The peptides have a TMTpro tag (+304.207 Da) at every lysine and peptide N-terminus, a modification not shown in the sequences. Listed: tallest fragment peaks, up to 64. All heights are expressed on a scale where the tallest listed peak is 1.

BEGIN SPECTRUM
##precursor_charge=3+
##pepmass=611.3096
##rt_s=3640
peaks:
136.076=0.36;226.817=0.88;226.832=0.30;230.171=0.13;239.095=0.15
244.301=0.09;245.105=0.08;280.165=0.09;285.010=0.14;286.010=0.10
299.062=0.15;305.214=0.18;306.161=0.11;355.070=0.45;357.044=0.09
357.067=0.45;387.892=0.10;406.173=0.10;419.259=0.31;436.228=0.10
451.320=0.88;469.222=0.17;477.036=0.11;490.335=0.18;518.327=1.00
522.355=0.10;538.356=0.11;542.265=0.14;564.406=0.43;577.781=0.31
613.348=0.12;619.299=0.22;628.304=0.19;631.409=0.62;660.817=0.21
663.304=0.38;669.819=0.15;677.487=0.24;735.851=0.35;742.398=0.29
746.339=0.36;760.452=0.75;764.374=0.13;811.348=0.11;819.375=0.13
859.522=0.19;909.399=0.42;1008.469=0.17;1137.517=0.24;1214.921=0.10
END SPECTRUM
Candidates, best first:
* GGVLEVYM[+15.9949]GHYMR	firm
Mods: oxidation on M8; Chemical formula: C75[13C]7H127N19[15N]2O22S2; Mass error: -0.6 ppm; Matched intensity: 44%; Bonds covered: 9 of 12; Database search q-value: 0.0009; Measured neutral mass: 1830.907 Da; Stretches of unproven order: Y7-M8, G9-H10, M12-R13
Fragment assignments: 136.076 imm(Y); 305.214 whole tag; 306.161 y2; 419.259 b2; 469.222 y3; 490.335 a3; 518.327 b3; 631.409 b4; 663.304 y5; 735.851 y12²⁺; 746.339 y6-CH4SO; 760.452 b5; 859.522 b6; 909.399 y7-CH4SO; 1008.469 y8-CH4SO; 1137.517 y9-CH4SO

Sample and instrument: The protein sample was treated with trypsin for digestion. Analysis was carried out on Orbitrap Fusion Lumos.